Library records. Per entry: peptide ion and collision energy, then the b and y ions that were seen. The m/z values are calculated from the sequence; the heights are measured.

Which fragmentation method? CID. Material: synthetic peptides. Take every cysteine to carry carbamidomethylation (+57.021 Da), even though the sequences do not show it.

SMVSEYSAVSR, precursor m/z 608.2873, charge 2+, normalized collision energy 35
175.119 1 y(1)
219.080 22 b(2)
262.151 23 y(2)
318.148 19 b(3)
361.219 18 y(3)
405.180 5 b(4)
406.201 1 y(7)++
432.257 22 y(4)
449.717 1 y(8)++
499.251 28 y(9)++
519.289 32 y(5)
534.223 21 b(5)
564.771 2 y(10)++
682.352 61 y(6)
697.286 15 b(6)
784.318 10 b(7)
811.394 20 y(7)
855.355 11 b(8)
898.427 100 y(8)
954.424 30 b(9)
997.495 56 y(9)
1041.456 5 b(10)
1128.535 1 y(10)

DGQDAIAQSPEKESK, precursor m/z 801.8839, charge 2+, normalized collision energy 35
234.145 4 y(2)
301.114 4 b(3)
363.187 4 y(3)
416.141 6 b(4)
487.178 15 b(5)
491.282 12 y(4)
502.256 2 y(9)++
558.798 2 y(10)++
594.317 23 y(11)++
600.262 10 b(6)
620.325 2 y(5)
651.830 10 y(12)++
671.299 7 b(7)
685.315 1 b(13)++
715.860 3 y(13)++
717.378 33 y(6)
728.831 1 b(14)++
744.370 100 y(14)++
799.358 1 b(8)
804.410 2 y(7)
886.390 8 b(9)
932.468 14 y(8)
983.443 1 b(10)
1003.505 93 y(9)
1112.485 3 b(11)
1116.589 25 y(10)
1187.627 14 y(11)
1240.580 1 b(12)
1302.654 6 y(12)
1369.623 20 b(13)
1430.712 1 y(13)
1456.655 5 b(14)

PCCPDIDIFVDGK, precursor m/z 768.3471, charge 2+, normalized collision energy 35
258.091 12 b(2)
319.161 7 y(3)
397.208 1 y(7)++
418.121 28 b(3)
418.230 28 y(4)
511.264 1 y(9)++
515.174 1 b(4)
565.298 18 y(5)
630.201 15 b(5)
639.805 12 y(11)++
678.382 19 y(6)
719.821 12 y(12)++
743.285 8 b(6)
793.409 15 y(7)
858.312 16 b(7)
906.493 16 y(8)
971.396 9 b(8)
1021.520 5 y(9)
1118.464 100 b(9)
1118.573 100 y(10)
1217.533 5 b(10)
1278.604 49 y(11)
1332.560 16 b(11)
1389.581 1 b(12)
1438.634 2 y(12)

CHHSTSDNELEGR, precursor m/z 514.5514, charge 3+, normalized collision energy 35
175.119 1 y(1)
181.095 1 y(3)++
218.082 1 b(3)++
232.140 28 y(2)
237.637 5 y(4)++
298.097 8 b(2)
302.158 1 y(5)++
312.121 6 b(5)++
355.637 3 b(6)++
359.180 7 y(6)++
361.183 66 y(3)
413.151 55 b(7)++
416.693 3 y(7)++
435.156 9 b(3)
460.209 5 y(8)++
470.172 48 b(8)++
474.267 100 y(4)
522.188 4 b(4)
534.694 87 b(9)++
554.249 4 y(10)++
591.236 50 b(10)++
603.310 23 y(5)
623.235 11 b(5)
655.757 32 b(11)++
691.308 1 y(12)++
710.267 3 b(6)
717.353 26 y(6)
825.294 10 b(7)
832.380 5 y(7)
919.412 6 y(8)
939.337 5 b(8)
1020.459 1 y(9)
1068.380 4 b(9)
1107.491 1 y(10)
1181.464 1 b(10)